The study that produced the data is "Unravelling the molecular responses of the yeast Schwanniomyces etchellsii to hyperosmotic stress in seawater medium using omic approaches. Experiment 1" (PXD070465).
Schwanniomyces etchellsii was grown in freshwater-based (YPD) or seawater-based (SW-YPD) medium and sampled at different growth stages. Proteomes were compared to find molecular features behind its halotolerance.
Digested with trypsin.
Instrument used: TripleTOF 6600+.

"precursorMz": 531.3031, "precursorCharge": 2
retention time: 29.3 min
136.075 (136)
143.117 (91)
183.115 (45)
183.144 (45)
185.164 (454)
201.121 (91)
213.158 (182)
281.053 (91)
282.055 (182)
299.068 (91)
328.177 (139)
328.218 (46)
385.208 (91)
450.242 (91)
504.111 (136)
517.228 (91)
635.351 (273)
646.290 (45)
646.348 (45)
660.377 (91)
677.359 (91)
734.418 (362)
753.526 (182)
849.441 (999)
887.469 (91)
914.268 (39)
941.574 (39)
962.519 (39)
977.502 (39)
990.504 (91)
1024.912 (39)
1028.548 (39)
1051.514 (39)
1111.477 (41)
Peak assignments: 185.164 (a(2)) | 213.158 (b(2)) | 635.351 (y(5)) | 734.418 (y(6)) | 849.441 (y(7)) | 887.469 (b(8)) | 962.519 (y(8))
Top candidate: VIDVAEFIR [near certain]
Calculated monoisotopic mass: 1060.5917 Da; Precursor mass error: -0.0 ppm; Matched intensity: 52%; Bond coverage: 5 of 8; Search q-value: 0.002; Residues whose order the peaks leave open: A5-I8